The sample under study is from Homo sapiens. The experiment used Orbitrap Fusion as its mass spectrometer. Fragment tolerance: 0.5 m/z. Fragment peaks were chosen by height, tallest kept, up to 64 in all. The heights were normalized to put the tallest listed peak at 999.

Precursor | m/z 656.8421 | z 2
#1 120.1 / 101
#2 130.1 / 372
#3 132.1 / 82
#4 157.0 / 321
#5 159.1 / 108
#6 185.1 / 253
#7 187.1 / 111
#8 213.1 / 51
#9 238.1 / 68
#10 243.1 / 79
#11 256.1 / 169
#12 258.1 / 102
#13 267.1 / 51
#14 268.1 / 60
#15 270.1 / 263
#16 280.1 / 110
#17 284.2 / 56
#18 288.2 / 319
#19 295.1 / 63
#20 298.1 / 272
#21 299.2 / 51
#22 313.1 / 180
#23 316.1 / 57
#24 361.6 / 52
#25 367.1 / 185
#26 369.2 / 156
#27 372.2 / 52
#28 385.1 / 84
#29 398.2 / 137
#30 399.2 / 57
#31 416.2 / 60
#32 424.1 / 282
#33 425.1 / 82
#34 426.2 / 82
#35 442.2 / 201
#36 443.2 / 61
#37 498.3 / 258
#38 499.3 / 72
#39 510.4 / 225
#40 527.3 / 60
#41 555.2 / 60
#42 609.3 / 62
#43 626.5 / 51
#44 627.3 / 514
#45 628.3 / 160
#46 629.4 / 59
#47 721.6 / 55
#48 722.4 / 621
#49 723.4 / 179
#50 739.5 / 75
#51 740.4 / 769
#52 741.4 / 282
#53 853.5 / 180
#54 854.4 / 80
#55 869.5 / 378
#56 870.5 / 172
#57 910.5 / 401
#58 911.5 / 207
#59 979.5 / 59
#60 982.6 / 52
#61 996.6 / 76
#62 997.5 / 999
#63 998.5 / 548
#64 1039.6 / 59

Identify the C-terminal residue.
Arginine, symbol R.

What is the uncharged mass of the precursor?
Using (m/z − 1.00728) × 2, the mass is 1311.670 Da.

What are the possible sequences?
EWSGLLEELAR[Label:13C(6)15N(4)] 99%

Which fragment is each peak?
159.1: Imm-W | 185.1: y1 | 238.1: y2-H2O | 256.1: y2 | 288.2: a2 | 298.1: b2-H2O | 316.1: b2 | 369.2: y3 | 385.1: b3-H2O | 442.2: b4-H2O | 498.3: y4 | 555.2: b5-H2O | 609.3: y5-H2O | 627.3: y5 | 628.3: y5 13C | 740.4: y6 | 741.4: y6 13C | 853.5: y7 | 854.4: y7 13C | 910.5: y8 | 911.5: y8 13C | 979.5: y9-H2O | 997.5: y9 | 998.5: y9 13C | 1039.6: b9-H2O